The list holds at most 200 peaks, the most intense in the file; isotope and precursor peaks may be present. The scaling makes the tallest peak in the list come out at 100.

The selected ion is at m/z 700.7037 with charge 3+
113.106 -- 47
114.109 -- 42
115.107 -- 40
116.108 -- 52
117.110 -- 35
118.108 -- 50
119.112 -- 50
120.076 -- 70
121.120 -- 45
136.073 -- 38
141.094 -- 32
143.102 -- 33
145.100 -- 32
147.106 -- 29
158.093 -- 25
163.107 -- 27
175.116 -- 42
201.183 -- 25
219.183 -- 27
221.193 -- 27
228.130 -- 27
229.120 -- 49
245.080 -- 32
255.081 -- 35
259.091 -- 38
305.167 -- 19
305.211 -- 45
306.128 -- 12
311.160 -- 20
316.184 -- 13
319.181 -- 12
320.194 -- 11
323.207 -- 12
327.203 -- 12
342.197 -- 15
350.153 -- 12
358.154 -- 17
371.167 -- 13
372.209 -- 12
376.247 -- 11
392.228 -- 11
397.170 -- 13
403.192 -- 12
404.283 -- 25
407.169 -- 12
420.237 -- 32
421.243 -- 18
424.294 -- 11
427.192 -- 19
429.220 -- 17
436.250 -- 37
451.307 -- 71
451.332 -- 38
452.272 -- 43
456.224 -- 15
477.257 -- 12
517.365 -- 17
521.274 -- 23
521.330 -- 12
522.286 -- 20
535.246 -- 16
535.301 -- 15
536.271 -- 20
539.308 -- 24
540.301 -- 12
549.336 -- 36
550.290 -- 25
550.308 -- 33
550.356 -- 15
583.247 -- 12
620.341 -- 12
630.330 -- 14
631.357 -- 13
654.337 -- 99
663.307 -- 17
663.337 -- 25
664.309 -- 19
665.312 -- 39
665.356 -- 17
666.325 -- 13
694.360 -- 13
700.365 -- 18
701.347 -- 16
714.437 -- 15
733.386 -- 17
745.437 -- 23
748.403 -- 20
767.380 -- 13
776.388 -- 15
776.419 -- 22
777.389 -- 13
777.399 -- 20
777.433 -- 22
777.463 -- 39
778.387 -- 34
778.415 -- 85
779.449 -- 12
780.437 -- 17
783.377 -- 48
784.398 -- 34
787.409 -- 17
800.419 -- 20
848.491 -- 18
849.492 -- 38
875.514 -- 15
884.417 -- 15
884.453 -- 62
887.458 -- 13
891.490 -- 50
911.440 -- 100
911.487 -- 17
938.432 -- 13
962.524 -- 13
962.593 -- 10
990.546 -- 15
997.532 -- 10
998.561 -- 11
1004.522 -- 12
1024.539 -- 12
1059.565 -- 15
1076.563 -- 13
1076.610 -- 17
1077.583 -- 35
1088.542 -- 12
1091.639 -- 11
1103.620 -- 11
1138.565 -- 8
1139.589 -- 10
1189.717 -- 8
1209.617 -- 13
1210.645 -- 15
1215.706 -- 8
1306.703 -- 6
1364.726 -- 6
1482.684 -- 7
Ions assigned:
175.12 → y_1 +R
550.29 → y_4 +EVF
665.31 → y_5 +D
778.42 → y_6 +L
891.49 → y_7 +I
962.52 → y_8 +A
1076.56 → y_9 +N
452.27 → b_1 +[+304.2054]-F
539.31 → b_2 +S
654.34 → b_3 +D
783.38 → b_4 +E
911.44 → b_5 +Q
1138.57 → b_7 +IN
1209.62 → b_8 +A
158.09 → y_1-NH3
1059.57 → y_9-NH3
342.20 → ILD internal
305.21 → intact tag
113.11 → reporter ion
114.11 → reporter ion
115.11 → reporter ion
116.11 → reporter ion
117.11 → reporter ion
118.11 → reporter ion
119.11 → reporter ion
121.12 → reporter ion
Potential peptides:
* [+304.2054]-FSDEQINAILDEVFR (99%)
Mods: an iTRAQ 8-plex tag on the N-terminus
Error: +2.4 ppm
Bond coverage: 12 of 14
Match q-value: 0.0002
Order not fixed by the main ion series: E12-F14

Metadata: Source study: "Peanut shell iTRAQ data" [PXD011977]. Origin (species): Arachis hypogaea. Proteolysis was carried out with trypsin. The mass spectrometer was TripleTOF 5600.